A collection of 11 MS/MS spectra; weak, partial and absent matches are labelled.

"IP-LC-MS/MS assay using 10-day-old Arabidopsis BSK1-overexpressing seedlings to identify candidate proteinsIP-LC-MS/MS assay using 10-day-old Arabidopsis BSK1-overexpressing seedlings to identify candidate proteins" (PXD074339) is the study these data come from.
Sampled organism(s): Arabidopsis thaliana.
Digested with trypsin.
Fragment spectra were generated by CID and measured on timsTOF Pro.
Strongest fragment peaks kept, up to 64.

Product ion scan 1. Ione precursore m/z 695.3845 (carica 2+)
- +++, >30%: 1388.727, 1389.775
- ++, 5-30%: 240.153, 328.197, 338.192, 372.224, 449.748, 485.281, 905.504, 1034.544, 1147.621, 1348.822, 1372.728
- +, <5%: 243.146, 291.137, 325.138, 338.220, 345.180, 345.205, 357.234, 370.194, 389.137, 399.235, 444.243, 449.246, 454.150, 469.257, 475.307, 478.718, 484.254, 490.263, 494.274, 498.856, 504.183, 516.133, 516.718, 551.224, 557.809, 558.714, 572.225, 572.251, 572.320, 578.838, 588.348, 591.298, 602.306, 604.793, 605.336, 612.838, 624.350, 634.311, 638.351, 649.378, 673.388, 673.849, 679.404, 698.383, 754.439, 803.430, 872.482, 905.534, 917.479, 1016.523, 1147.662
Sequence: [+57.0215]-GKLETESLLQSK (20%); GK[+57.0215]LETESLLQSK (20%)
Explained peaks for the leading candidate:
- 243.146: b2
- 338.220: b3-H2O
- 345.180: y3-NH3
- 444.243: y8-H2O(2+)
- 449.246: b8-H2O(2+)
- 485.281: b4
- 638.351: y11(2+)
- 905.504: y8
- 1016.523: y9-H2O
- 1034.544: y9
- 1147.621: y10
- 1389.775: p

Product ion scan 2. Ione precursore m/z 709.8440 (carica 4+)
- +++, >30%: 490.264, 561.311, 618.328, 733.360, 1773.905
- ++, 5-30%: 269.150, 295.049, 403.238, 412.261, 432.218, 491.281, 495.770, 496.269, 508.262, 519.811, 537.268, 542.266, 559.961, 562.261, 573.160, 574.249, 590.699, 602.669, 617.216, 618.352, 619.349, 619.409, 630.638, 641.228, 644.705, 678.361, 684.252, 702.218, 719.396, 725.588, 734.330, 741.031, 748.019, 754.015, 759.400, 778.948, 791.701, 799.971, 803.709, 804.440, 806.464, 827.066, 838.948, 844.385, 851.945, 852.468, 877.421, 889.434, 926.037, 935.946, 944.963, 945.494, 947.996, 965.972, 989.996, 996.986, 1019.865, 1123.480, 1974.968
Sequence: [+57.0215]-IGIAHSPAWFEAHDLADSQDGASIDR (35%)
Explained peaks:
- 403.238: y3
- 412.261: b4
- 490.264: y4
- 495.770: b9(2+)
- 496.269: b9(2+) M+1
- 561.311: y5
- 618.328: y6
- 618.352: b6-H2O
- 733.360: y7
- 734.330: y20(3+)
- 804.440: b8
- 844.385: y8-NH3
- 851.945: b15(2+)
- 889.434: y25(3+)
- 935.946: b17-H2O(2+)
- 944.963: b17(2+)
- 1773.905: b16

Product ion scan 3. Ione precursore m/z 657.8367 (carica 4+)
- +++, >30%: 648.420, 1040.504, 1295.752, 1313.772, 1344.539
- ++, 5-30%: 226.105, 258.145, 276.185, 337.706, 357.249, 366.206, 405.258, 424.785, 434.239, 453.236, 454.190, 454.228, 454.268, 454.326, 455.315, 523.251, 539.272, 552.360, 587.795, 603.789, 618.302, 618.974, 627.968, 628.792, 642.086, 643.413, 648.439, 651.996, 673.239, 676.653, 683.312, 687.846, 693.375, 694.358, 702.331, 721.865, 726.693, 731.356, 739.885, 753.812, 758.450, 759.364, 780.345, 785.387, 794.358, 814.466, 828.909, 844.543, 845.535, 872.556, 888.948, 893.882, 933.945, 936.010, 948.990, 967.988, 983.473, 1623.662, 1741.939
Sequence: SHGGLSYGQN[+0.9840]GSHFEPKPVPPPIPK (75%)
Explained peaks:
- 276.185: y5(2+)
- 357.249: y3
- 539.272: b6
- 627.968: b18(3+)
- 648.420: y6
- 702.331: b7
- 731.356: a8
- 759.364: b8
- 780.345: b15(2+)
- 844.543: y8
- 1741.939: y16

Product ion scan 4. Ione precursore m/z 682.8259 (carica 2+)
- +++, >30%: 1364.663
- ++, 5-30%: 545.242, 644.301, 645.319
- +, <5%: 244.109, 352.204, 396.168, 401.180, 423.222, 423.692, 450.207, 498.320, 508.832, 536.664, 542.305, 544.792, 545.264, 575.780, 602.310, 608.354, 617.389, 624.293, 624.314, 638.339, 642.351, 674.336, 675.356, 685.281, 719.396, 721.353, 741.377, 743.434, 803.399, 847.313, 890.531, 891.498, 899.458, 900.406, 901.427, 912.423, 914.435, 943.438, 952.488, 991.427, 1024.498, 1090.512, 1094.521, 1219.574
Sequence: [+57.0215]-SREDVPSNFEK (15%); SRE[+57.0215]DVPSNFEK (10%); SRED[+57.0215]VPSNFEK (10%)
Explained peaks for the leading candidate:
- 423.222: y3
- 545.242: b4
- 624.293: y5
- 644.301: b5
- 721.353: y6
- 803.399: y7-NH3

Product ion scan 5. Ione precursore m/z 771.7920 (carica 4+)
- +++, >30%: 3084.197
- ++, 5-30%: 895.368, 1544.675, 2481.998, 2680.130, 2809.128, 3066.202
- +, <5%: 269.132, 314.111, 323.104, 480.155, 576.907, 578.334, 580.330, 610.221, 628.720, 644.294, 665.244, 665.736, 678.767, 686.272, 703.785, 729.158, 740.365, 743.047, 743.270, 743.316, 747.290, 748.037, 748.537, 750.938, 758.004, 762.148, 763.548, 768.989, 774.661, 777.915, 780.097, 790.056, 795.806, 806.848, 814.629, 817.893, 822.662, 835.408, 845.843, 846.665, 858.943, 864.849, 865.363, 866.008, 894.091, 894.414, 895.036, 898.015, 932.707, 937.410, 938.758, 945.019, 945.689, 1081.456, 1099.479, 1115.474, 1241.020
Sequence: DC[+57.0215]EAQC[+57.0215]YEHYPHSC[+57.0215]KGEC[+57.0215]EHHDHV (40%)
Explained peaks:
- 576.907: y14(3+)
- 644.294: y5
- 795.806: b12(2+)
- 864.849: y14(2+)
- 2809.128: y22

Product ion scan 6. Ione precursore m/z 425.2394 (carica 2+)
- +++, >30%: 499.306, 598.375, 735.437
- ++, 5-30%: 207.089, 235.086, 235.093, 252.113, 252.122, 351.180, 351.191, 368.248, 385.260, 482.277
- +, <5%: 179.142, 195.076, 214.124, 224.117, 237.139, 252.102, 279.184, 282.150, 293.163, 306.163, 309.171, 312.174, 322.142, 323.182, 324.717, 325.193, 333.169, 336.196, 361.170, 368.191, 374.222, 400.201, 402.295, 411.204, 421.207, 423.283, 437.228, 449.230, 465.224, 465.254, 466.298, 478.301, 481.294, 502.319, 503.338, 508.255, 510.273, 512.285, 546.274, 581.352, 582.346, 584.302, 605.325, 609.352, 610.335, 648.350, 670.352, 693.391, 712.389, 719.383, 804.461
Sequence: GH[+57.0215]VNPIR (55%); [+57.0215]-GHVNPIR (35%)
Explained peaks for the leading candidate:
- 224.117: a2
- 252.113: b2
- 323.182: a3
- 325.193: int NPI
- 333.169: b3-H2O
- 351.180: b3
- 385.260: y3
- 437.228: a4
- 465.224: b4
- 481.294: y4-H2O
- 482.277: y4-NH3
- 499.306: y4
- 581.352: y5-NH3
- 598.375: y5

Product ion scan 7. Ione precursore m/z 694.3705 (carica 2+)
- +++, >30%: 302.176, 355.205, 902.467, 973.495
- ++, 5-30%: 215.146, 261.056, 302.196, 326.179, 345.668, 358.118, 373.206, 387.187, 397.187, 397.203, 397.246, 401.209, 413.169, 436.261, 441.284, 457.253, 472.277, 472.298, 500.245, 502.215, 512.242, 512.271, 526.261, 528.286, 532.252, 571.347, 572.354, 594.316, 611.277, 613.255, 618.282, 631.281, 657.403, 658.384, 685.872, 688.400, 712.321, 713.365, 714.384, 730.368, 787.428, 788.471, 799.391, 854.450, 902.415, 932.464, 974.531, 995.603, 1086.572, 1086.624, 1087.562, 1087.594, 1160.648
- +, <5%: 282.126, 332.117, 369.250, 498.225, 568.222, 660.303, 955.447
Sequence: SITLADESVVEPK (99%)
Elemental formula: C60H102N14O23 | Backbone bonds with an ion: 9 of 12
Explained peaks:
- 302.176: b3
- 355.205: y3-H2O
- 373.206: y3
- 397.246: b4-H2O
- 401.209: int TLAD
- 472.277: y4
- 571.347: y5
- 594.316: y11(2+)
- 658.384: y6
- 685.872: p-NH3(2+)
- 730.368: b7
- 787.428: y7
- 799.391: b8-H2O
- 902.467: y8
- 973.495: y9
- 1086.572: y10

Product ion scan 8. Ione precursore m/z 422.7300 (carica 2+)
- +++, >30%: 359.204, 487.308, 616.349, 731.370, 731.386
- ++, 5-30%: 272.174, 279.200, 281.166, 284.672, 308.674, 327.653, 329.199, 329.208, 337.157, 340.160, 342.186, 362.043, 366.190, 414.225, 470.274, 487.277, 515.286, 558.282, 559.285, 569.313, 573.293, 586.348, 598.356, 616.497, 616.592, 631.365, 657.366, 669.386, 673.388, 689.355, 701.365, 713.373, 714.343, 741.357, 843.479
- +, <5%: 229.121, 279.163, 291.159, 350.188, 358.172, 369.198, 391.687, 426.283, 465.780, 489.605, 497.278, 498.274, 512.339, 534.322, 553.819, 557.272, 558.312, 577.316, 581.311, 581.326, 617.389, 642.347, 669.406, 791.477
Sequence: LDEKSPR (98%)
Elemental formula: C35H61N11O13 | Backbone bonds with an ion: 5 of 6
Explained peaks:
- 229.121: b2
- 272.174: y2
- 308.674: y5(2+)
- 340.160: b3-H2O
- 342.186: y3-NH3
- 359.204: y3
- 366.190: y6(2+)
- 414.225: p-NH3(2+)
- 470.274: y4-NH3
- 487.308: y4
- 573.293: b5
- 616.349: y5
- 713.373: y6-H2O
- 714.343: y6-NH3
- 731.370: y6

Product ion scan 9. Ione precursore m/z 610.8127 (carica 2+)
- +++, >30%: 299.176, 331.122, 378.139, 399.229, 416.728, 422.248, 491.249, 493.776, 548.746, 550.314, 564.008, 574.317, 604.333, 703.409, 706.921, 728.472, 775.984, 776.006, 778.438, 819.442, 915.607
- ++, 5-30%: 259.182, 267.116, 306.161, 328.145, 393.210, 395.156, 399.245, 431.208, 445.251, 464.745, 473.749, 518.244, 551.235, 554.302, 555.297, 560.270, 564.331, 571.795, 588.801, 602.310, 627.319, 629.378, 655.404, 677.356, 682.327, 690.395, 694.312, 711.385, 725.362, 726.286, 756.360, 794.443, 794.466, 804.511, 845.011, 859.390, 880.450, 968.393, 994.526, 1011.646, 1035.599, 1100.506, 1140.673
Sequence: SVSQDVIANMR with an M+1 precursor (40%)
Explained peaks:
- 306.161: y2
- 464.745: y8-H2O(2+)
- 473.749: y8(2+)
- 491.249: y4
- 604.333: y5

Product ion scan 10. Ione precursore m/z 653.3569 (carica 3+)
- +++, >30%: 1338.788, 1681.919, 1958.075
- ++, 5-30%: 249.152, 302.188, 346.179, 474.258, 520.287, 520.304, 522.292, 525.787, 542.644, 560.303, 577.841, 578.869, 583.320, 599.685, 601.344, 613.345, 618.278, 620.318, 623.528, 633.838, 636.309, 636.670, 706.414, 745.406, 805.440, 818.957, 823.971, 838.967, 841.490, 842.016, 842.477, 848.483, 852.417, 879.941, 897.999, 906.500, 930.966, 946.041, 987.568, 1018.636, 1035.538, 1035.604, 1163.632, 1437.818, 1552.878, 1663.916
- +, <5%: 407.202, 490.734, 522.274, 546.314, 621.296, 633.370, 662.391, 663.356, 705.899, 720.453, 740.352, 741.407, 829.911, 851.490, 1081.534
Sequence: YLEDVIAH[+57.0215]KQAIPFTR (30%); YLEDVIAHK[+57.0215]QAIPFTR (30%)
Explained peaks for the leading candidate:
- 346.179: int PFT
- 520.287: y4
- 613.345: y10(2+)
- 633.370: y5
- 663.356: b11(2+)
- 897.999: y15(2+)
- 1338.788: y11
- 1437.818: y12
- 1552.878: y13
- 1663.916: y14-H2O
- 1681.919: y14

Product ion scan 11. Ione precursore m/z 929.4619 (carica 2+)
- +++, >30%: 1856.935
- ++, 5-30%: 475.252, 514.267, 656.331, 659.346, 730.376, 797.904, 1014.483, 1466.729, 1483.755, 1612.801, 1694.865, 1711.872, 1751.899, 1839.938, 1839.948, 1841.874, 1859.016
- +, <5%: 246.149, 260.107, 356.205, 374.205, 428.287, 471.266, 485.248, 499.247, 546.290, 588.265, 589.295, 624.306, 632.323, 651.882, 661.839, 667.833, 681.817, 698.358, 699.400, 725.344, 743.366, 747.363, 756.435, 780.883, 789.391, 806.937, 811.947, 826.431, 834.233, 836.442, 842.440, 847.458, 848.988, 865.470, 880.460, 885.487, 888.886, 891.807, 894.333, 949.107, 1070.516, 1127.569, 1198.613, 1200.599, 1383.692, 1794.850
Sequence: VKAGDSTPEELANATQVQ (99%)
Elemental formula: C77H128N22O31 | Backbone bonds with an ion: 10 of 17
Explained peaks:
- 246.149: y2
- 374.205: y3
- 471.266: b5
- 475.252: y4
- 546.290: y5
- 659.346: b7
- 797.904: b16-H2O(2+)
- 1014.483: b10
- 1127.569: b11
- 1198.613: b12
- 1383.692: b14
- 1466.729: b15-H2O
- 1612.801: b16
- 1694.865: b17-NH3
- 1711.872: b17